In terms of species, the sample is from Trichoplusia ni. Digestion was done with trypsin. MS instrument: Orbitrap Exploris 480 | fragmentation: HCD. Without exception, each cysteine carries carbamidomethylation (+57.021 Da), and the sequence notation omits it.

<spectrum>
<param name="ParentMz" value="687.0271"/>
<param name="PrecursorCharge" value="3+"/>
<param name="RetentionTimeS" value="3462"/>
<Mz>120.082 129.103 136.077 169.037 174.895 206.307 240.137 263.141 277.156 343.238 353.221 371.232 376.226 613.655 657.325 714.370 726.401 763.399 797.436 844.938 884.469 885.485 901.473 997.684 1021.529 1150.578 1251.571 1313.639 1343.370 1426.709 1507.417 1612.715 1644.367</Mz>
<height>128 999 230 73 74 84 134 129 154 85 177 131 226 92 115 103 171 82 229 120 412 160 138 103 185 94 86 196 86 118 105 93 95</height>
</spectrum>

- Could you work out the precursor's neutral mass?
  Take the m/z, subtract 1.00728, multiply what remains by 3, and you get 2058.059 Da.

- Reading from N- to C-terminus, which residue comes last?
  Residue: arginine (R).

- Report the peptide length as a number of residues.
  Residues: 17.

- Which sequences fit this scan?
  1. [Acetyl]-SKLYVLYEHSAGYALFR, confident, 98%

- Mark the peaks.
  [(726.401, "y6"), (797.436, "y7"), (884.469, "y8"), (1021.529, "y9"), (1150.578, "y10"), (1313.639, "y11"), (657.325, "y11²⁺"), (1426.709, "y12"), (763.399, "y13²⁺"), (844.938, "y14²⁺"), (901.473, "y15²⁺"), (371.232, "b3"), (240.137, "b2-H2O"), (353.221, "b3-H2O"), (343.238, "a3"), (263.141, "int YV"), (277.156, "int LY"), (376.226, "int LYV"), (120.082, "immonium F"), (136.077, "immonium Y")]